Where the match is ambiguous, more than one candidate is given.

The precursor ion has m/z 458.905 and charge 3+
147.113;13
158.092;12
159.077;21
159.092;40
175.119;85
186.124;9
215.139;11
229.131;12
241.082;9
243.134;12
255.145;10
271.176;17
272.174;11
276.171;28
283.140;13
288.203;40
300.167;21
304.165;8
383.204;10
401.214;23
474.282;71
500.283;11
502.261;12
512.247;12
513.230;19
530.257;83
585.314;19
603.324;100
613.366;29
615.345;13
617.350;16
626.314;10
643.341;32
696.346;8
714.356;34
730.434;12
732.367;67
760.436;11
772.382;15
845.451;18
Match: [Carbamidomethyl]-KNTELEEWLR
Confidence: leaning, 75%
Close rivals: K[Carbamidomethyl]NTELEEWLR - doubtful, 15%
The fragments leave the site open.
Protein: Nibrin (NBN, O60934) | Residues: 715-724 | Neutral mass: 1373.693 Da
Fragment ions, assuming the first: 603.324 is y4, 175.119 is y1, 530.257 is b4, 474.282 is y3, 732.367 is y5, 159.092 is W immonium, 288.203 is y2, 714.356 is y5-H2O, 643.341 is b5, 401.214 is b3, 300.167 is b2, 585.314 is y4-H2O, 513.230 is b4-NH3, 845.451 is y6, 271.176 is y2-NH3, 772.382 is b6, 615.345 is a5, 283.140 is b2-NH3, 243.134 is int(EL), 512.247 is b4-H2O, 229.131 is y3-NH3^2, 158.092 is y1-NH3, 502.261 is a4, 272.174 is a2, 215.139 is int(EL-CO), 383.204 is b3-H2O, 626.314 is b5-NH3, 186.124 is b1

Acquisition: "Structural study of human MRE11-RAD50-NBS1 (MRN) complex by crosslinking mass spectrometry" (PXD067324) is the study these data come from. Species of origin: Homo sapiens. Recorded for this sample: material: purified recombinant MRN complex with ATM and DNA; strain: Expi293F (expression host); treatment: BS3 crosslinking with 80 bp dsDNA, ATP and ATM; extract: in-gel trypsin digest. The peptides come from proteins digested with trypsin. The peptides were measured on Orbitrap Exploris 480. Fragment m/z values are singly charged equivalents where a charge could be assigned, and as recorded otherwise.